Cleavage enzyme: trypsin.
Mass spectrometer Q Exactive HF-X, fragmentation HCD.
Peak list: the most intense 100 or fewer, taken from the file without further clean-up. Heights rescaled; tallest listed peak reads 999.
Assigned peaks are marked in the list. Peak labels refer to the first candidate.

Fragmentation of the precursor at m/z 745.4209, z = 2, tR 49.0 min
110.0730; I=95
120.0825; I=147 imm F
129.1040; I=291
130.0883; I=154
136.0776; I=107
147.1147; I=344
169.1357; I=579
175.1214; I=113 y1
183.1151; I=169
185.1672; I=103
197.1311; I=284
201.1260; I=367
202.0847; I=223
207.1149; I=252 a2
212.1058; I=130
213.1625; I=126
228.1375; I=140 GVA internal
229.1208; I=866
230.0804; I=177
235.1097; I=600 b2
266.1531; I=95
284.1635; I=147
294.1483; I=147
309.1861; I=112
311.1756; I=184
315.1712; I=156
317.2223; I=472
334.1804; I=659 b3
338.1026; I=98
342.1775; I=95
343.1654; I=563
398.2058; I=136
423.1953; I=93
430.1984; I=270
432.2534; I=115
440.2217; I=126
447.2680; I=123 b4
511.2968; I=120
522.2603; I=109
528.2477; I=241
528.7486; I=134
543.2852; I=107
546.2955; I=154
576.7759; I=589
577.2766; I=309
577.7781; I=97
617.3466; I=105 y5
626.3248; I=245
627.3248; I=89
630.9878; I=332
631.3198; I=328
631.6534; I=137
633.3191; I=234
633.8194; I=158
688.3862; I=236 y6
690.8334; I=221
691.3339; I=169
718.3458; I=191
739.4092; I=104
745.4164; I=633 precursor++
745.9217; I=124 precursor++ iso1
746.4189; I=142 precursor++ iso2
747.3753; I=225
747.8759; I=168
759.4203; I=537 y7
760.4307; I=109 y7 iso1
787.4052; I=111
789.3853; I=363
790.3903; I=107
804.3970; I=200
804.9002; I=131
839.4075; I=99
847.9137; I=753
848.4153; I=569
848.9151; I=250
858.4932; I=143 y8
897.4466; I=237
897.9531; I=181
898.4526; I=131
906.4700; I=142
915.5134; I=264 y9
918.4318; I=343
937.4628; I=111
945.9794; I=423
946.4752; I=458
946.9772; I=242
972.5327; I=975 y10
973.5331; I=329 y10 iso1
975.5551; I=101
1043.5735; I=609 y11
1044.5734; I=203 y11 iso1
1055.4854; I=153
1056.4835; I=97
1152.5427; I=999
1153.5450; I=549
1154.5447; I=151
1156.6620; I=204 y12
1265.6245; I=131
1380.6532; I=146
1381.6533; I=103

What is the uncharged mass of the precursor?
The expression (m/z − 1.00728) × 2 evaluates to 1488.827 Da.

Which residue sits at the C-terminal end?
Arginine (R).

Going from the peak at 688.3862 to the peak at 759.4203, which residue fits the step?
The match is alanine (A): gap 71.0341, residue mass 71.0371.

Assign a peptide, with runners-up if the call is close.
SFVLAGGVAANSQLR
P(correct): 0.99
Other contenders: none
Another precursor seems to contribute: LDNPVSNLDLPHEAGNNDGLK [z=3] - 147.1147 is y1; 229.1208 is b2; 317.2223 is y3; 343.1654 is b3; 432.2534 is y4; 440.2217 is b4; 546.2955 is y5; 626.3248 is b6